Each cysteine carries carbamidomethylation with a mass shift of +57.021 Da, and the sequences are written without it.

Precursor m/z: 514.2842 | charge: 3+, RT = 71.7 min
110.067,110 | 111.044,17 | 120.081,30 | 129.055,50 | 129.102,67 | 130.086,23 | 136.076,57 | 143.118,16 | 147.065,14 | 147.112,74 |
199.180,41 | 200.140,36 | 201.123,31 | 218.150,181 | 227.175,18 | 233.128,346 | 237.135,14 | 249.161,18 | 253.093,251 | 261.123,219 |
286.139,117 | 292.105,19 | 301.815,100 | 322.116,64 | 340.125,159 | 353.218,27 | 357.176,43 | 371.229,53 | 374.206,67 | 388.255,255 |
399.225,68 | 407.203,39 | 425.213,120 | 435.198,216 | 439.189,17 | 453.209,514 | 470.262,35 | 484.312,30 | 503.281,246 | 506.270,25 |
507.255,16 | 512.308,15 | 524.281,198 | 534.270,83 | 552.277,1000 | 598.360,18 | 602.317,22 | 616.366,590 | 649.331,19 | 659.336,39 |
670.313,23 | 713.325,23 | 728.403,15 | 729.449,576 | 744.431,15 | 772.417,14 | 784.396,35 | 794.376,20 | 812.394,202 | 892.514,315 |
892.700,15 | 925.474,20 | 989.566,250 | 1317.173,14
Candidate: HDSLVPYILDGIAK - near certain
Explained intensity: 90%
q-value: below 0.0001
Peak annotations: 129.102 is y1-18, 130.086 is y1-17, 136.076 is immonium Y, 147.112 is y1, 199.180 is int IL-28, 200.140 is y2-18, 201.123 is y2-17, 218.150 is y2, 227.175 is int IL, 233.128 is int PY-28, 253.093 is b2, 261.123 is int PY, 286.139 is int LDG, 322.116 is b3-18, 340.125 is b3, 357.176 is int DGIA, 371.229 is y4-17, 374.206 is int PYI, 388.255 is y4, 399.225 is int ILDG, 425.213 is a4, 435.198 is b4-18, 453.209 is b4, 503.281 is y5, 524.281 is a5, 534.270 is b5-18, 552.277 is b5, 598.360 is y6-18, 602.317 is int PYILD, 616.366 is y6, 649.331 is b6, 659.336 is int PYILDG, 729.449 is y7, 784.396 is a7, 794.376 is b7-18, 812.394 is b7, 892.514 is y8, 925.474 is b8, 989.566 is y9

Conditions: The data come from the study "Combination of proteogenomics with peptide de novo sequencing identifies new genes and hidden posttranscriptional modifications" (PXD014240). The specimen is from Sordaria macrospora. enzyme=trypsin.